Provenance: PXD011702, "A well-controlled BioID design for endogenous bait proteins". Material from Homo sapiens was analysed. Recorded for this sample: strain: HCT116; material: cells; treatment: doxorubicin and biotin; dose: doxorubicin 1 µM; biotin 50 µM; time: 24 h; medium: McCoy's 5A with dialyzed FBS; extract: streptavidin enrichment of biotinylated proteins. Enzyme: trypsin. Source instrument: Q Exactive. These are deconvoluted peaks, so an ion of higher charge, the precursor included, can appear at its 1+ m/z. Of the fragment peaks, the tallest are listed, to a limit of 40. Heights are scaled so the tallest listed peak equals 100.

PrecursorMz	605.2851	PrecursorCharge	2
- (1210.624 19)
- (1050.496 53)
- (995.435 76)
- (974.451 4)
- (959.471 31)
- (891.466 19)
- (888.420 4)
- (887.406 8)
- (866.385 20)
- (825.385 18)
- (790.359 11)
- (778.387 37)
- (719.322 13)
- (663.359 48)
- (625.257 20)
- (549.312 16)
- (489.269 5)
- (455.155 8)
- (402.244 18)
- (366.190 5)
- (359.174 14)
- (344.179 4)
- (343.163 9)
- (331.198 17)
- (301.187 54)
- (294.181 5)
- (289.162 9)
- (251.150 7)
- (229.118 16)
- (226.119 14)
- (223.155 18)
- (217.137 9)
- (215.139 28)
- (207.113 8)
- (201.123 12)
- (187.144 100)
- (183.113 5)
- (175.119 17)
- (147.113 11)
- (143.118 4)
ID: TIEFDDSTPGK
ID confidence: confident
Competing matches: -
Modifications: none
Formula: C52H80N12O21
Calculated mass: 1208.5561 Da
Precursor mass error: -0.4 ppm
Cleavages seen: 6 of 10
Species: Homo sapiens
Cleavage: one end was not made by the enzyme
Order not fixed by the main ion series: T1-I2, S7-T8, P9-G10
Ions assigned: y1 (147.113) | a2 (187.144) | b2 (215.139) | y3 (301.187) | int STPG (343.163) | b3 (344.179) | y5 (489.269) | y7 (719.322) | y8 (866.385) | y9 (995.435)